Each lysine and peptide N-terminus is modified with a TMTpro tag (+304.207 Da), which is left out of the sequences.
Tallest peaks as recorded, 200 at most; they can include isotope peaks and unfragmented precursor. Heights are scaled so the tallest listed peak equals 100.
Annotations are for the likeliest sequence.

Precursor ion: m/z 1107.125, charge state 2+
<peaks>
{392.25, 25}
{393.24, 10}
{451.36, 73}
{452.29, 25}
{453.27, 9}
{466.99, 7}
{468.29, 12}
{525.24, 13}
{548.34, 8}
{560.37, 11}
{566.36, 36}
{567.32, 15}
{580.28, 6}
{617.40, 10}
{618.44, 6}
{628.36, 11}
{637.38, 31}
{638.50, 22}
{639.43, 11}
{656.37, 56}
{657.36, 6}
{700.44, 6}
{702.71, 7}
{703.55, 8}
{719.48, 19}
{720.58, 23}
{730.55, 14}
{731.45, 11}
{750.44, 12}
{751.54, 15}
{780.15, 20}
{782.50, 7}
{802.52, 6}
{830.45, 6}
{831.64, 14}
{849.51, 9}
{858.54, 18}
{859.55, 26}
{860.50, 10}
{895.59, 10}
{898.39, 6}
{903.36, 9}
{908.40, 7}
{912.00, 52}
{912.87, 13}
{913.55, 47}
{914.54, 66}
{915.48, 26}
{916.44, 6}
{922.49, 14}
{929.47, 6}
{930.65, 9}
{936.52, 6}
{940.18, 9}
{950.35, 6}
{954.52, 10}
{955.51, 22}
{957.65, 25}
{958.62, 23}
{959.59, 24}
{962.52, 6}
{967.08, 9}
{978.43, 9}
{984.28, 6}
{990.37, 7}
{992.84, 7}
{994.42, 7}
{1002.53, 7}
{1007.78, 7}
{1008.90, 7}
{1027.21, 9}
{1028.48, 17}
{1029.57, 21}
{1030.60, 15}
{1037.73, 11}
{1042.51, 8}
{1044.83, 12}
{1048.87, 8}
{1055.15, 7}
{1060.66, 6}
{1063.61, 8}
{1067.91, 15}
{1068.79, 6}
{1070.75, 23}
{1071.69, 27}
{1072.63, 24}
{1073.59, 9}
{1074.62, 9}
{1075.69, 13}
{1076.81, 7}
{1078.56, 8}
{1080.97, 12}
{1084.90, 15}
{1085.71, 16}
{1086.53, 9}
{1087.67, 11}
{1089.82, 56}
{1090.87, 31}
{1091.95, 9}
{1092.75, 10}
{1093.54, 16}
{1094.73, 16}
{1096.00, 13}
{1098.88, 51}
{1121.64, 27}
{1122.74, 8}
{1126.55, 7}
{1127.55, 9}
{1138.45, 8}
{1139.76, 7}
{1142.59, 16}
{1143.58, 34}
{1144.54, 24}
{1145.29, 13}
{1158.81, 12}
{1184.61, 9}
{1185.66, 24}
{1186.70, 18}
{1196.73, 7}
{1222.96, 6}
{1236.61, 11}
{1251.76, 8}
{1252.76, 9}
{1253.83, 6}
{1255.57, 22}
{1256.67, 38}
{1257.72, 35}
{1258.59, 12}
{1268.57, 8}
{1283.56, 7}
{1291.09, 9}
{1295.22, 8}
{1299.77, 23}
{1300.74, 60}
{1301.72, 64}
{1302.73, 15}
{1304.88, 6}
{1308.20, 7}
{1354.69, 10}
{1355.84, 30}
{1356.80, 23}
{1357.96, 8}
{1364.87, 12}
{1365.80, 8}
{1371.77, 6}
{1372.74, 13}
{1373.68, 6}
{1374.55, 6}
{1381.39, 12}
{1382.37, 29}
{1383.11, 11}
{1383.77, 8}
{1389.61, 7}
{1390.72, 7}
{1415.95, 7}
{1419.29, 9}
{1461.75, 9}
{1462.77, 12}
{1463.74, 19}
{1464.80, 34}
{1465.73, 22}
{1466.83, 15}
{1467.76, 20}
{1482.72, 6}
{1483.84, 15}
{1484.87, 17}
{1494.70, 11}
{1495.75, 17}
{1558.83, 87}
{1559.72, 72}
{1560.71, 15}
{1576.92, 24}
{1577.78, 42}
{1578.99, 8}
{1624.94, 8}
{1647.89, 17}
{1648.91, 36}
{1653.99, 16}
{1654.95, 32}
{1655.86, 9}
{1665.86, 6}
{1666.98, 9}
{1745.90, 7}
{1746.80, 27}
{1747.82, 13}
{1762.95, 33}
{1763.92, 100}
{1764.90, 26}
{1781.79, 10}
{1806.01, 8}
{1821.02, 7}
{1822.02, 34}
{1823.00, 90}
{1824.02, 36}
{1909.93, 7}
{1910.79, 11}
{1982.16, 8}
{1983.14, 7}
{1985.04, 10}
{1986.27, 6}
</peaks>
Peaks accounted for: 392.25: b1, 451.36: y1, 452.29: y1 isotope, 548.34: y2-H2O, 560.37: b3, 566.36: y2, 567.32: y2 isotope, 617.40: b4, 637.38: y3, 730.55: b5, 750.44: y4, 830.45: a6, 858.54: b6, 912.00: y14++, 913.55: y5, 957.65: b7, 1028.48: y6, 1070.75: b8, 1126.55: y7-NH3, 1143.58: y7, 1144.54: y7 isotope, 1185.66: b9, 1186.70: b9 isotope, 1256.67: y8, 1257.72: y8 isotope, 1300.74: b10, 1355.84: y9, 1356.80: y9 isotope, 1463.74: b11, 1483.84: y10, 1484.87: y10 isotope, 1558.83: b12-H2O, 1559.72: b12-H2O isotope, 1576.92: b12, 1647.89: b13, 1653.99: y12, 1745.90: b14-NH3, 1762.95: b14, 1822.02: y14
Peptide candidates:
- SPAGLQVLN(deam)DYLADK - very likely
- SPAGLQ(deam)VLNDYLADK - long shot
Positional isomers that this scan does not fully resolve.
Mods: deamidation on N9; Share of listed intensity explained: 32%; Backbone bonds with an ion: 13 of 14; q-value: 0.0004; Protein: Elongation factor 1-beta (EEF1B2, P24534); Precursor neutral mass: 2212.235 Da

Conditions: Origin (species): Homo sapiens. The sample: strain: HEK293T; material: cultured cells; extract: AHA-labelled newly synthesized proteins, streptavidin enrichment. Protein cleavage by trypsin. MS2 spectra: CID, acquired on Orbitrap Fusion Lumos. MS2 resolution: low (0.5 m/z tolerance).